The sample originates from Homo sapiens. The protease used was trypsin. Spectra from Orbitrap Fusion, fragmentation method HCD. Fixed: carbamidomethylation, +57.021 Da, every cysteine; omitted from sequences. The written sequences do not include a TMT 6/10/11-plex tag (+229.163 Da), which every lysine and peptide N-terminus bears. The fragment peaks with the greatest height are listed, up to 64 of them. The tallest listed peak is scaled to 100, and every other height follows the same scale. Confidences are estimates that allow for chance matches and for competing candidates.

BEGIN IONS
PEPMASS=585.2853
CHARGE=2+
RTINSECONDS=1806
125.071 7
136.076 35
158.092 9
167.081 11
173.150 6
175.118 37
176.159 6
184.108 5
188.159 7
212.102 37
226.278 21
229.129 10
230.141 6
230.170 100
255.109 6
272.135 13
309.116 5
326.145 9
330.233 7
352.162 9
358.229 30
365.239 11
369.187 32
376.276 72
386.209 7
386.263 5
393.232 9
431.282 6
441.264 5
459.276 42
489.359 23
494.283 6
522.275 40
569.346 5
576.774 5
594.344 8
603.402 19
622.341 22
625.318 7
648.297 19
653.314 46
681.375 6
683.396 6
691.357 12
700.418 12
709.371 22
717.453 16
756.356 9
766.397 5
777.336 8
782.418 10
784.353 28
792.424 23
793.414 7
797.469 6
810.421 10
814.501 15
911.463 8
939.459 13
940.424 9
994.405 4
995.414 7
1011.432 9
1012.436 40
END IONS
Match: YEMMPNR
Match probability: 98%
Calculated monoisotopic mass: 1168.5572 Da
Error: -1.0 ppm
Share of listed intensity explained: 40%
Bonds covered: 5 of 6
Taxon: Homo sapiens
Observed mass: 1168.556 Da
Explained peaks:
136.08: imm. Y
158.09: y1-NH3
175.12: y1
230.17: tag ion
272.14: y2-NH3
365.24: a1
369.19: y3-NH3
386.21: y3
393.23: b1
494.28: a2
522.28: b2
576.77: parent-NH3(2+)
625.32: a3
648.30: y5
653.31: b3
756.36: a4
777.34: y6
784.35: b4